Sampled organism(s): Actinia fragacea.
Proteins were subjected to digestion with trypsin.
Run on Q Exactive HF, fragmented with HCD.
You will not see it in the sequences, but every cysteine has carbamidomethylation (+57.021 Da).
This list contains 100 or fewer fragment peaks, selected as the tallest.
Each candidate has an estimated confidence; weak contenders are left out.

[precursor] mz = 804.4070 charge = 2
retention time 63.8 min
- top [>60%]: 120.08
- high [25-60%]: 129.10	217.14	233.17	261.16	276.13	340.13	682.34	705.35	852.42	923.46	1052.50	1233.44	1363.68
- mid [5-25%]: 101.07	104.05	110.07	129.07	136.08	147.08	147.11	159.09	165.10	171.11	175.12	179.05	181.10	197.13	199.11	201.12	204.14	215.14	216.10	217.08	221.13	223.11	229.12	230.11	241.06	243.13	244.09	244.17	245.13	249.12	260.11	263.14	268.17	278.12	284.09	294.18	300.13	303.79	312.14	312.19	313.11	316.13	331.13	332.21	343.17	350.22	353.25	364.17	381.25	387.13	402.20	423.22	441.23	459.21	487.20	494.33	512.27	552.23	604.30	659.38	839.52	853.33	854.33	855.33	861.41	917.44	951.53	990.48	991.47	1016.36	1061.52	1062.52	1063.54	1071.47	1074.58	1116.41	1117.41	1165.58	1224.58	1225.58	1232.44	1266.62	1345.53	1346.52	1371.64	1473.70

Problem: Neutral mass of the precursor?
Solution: The neutral mass is 1606.799 Da, from (m/z − 1.00728) × 2.

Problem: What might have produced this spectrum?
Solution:
1. MLPTLEAFTAETQR: 99%

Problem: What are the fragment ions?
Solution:
175.12  y1
604.30  y5
705.35  y6
852.42  y7
923.46  y8
1052.50  y9
1165.58  y10
1266.62  y11
1363.68  y12
682.34  y12^2
245.13  b2
217.14  a2
294.18  internal-LPT-H2O
312.19  internal-LPT
441.23  internal-PTLE
512.27  internal-PTLEA
101.07  Q immonium
104.05  M immonium
120.08  F immonium
Probably mixed in: AGADVM[Oxidation]QTFTFYASEDKLENR (3+), giving b2 129.07, y5 659.38, y8 990.48, y9 1061.52, y10 1224.58